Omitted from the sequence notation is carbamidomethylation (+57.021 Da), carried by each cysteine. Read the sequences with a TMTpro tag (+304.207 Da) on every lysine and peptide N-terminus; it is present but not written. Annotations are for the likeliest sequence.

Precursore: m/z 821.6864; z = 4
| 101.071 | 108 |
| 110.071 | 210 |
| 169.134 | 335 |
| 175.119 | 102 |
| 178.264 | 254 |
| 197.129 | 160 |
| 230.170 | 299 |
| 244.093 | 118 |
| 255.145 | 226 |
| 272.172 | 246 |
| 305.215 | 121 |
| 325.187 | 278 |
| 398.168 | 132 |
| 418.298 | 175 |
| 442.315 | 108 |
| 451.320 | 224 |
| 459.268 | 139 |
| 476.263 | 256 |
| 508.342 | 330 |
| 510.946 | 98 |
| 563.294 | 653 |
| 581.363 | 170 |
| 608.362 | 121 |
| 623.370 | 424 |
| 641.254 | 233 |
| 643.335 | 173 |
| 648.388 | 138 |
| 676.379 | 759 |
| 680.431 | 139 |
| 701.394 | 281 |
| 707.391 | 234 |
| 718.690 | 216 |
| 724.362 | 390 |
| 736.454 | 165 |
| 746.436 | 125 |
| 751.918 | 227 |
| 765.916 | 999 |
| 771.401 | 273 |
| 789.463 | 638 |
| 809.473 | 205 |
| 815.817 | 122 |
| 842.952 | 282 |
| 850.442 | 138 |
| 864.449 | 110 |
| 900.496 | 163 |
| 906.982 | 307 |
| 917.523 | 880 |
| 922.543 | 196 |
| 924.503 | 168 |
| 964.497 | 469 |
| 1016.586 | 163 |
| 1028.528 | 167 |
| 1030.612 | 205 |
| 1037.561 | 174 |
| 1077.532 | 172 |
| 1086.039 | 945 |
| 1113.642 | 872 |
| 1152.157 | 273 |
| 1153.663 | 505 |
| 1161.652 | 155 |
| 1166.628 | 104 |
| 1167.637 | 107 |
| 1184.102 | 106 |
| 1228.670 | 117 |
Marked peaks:
175.119  y1
272.172  y2
476.263  y4
563.294  y5
676.379  y6
789.463  y7
917.523  y8
459.268  y8^2
1016.586  y9
1113.642  y10
1228.670  y11
418.298  b1
581.363  b2
680.431  b3
809.473  b4
608.362  b7^2
701.394  b9^2
765.916  b10^2
510.946  b10^3
842.952  b12^2
906.982  b13^2
964.497  b14^2
643.335  b14^3
1028.528  b15^2
1086.039  b16^2
724.362  b16^3
1184.102  b18^2
255.145  y2-NH3
900.496  y8-NH3
1077.532  b16-NH3^2
169.134  internal PV-CO
197.129  internal PV
244.093  internal QD
325.187  internal PVQ
398.168  internal PGQD
641.254  internal PGQDQD
101.071  immonium Q
110.071  immonium H
305.215  intact tag
Assignment: LYVELHRGEEPGQDQDPVQLLSGFPR
Chance of being right: 99%
Could also be: none
Mods: only the fixed ones
Explained intensity: 70%
Bond coverage: 20 of 25
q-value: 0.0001
Neutral mass: 3282.716 Da
Residues the ladder does not order: L5-R7, G8-E9, P11-G12, G23-F24

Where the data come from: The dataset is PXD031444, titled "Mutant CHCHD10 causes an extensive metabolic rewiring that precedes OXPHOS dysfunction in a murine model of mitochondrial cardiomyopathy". This one is from Mus musculus. The enzyme used for digestion was trypsin. Mass spectrometer: Orbitrap Fusion Lumos. Fragmentation method: HCD.